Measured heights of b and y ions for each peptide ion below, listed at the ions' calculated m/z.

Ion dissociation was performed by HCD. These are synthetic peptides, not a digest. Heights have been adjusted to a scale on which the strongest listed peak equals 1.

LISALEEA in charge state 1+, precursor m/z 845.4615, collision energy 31
219.098;0.14 y2
227.175;0.48 b2
314.207;0.28 b3
348.140;0.10 y3
385.245;1.00 b4
461.224;0.06 y4
498.329;0.13 b5
627.371;0.09 b6

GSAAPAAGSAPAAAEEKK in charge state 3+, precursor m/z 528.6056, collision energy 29
145.061;0.03 b2
147.113;0.02 y1
216.098;0.15 b3
275.208;0.03 y2
287.135;0.15 b4
384.188;0.03 b5
404.250;0.01 y3
422.232;0.10 y8 2+
455.225;0.07 b6
526.262;0.02 b7
529.777;0.04 y11 2+
533.293;0.02 y4
565.296;0.10 y12 2+
600.815;0.07 y13 2+
604.330;0.03 y5
649.341;1.00 y14 2+
675.367;0.03 y6
684.859;0.09 y15 2+
720.378;0.03 y16 2+
746.404;0.02 y7
843.457;0.17 y8
914.494;0.03 y9
1001.526;0.02 y10
1058.548;0.05 y11
1129.585;0.06 y12
1200.622;0.02 y13

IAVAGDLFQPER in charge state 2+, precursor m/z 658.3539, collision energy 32
175.119;0.16 y1
185.128;0.97 b2
284.197;0.36 b3
304.162;0.01 y2
355.234;0.05 b4
401.214;0.48 y3
412.255;0.01 b5
527.282;0.05 b6
529.273;0.19 y4
640.366;0.02 b7
676.341;0.41 y5
789.425;0.38 y6
904.452;0.18 y7
961.474;0.89 y8
1032.511;1.00 y9
1131.579;0.35 y10
1202.616;0.16 y11

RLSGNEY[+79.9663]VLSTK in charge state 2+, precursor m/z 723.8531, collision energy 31
147.113;0.60 y1
248.160;0.82 y2
270.192;0.26 b2
335.193;0.99 y3
357.224;0.11 b3
414.246;0.05 b4
448.277;0.41 y4
450.684;0.51 b7 2+
500.218;0.13 b8 2+
528.289;0.10 b5
547.345;0.09 y5
556.760;0.04 b9 2+
600.276;0.08 b10 2+
645.802;0.03 y11 2+
657.331;0.41 b6
790.375;0.07 y6
900.361;0.58 b7
999.430;1.00 b8
1033.460;0.02 y8
1090.482;0.07 y9
1112.514;0.96 b9
1177.514;0.12 y10
1199.546;0.23 b10
1290.598;0.04 y11
1300.593;0.10 b11

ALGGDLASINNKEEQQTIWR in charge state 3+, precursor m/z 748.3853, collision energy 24
175.119;0.02 y1
185.128;0.33 b2
242.150;0.05 b3
299.171;0.02 b4
361.198;0.04 y2
414.198;0.12 b5
474.282;0.02 y3
527.282;0.06 b6
575.330;0.04 y4
598.320;0.05 b7
666.339;0.03 y10 2+
685.352;0.01 b8
703.389;0.03 y5
723.360;0.11 y11 2+
779.902;0.09 y12 2+
823.418;0.34 y13 2+
831.447;0.03 y6
858.937;0.38 y14 2+
915.479;0.14 y15 2+
960.490;0.02 y7
972.992;0.08 y16 2+
1001.503;0.10 y17 2+
1030.014;1.00 y18 2+
1089.532;0.02 y8

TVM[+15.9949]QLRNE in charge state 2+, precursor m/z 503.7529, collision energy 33
148.060;0.03 y1
201.123;0.25 b2
262.103;0.03 y2
266.148;0.02 y4 2+
348.159;0.07 b3
403.695;0.14 y6 2+
418.204;0.25 y3
453.229;0.02 y7 2+
531.289;0.28 y4
659.347;0.52 y5
745.403;0.04 b6
806.383;1.00 y6
905.451;0.03 y7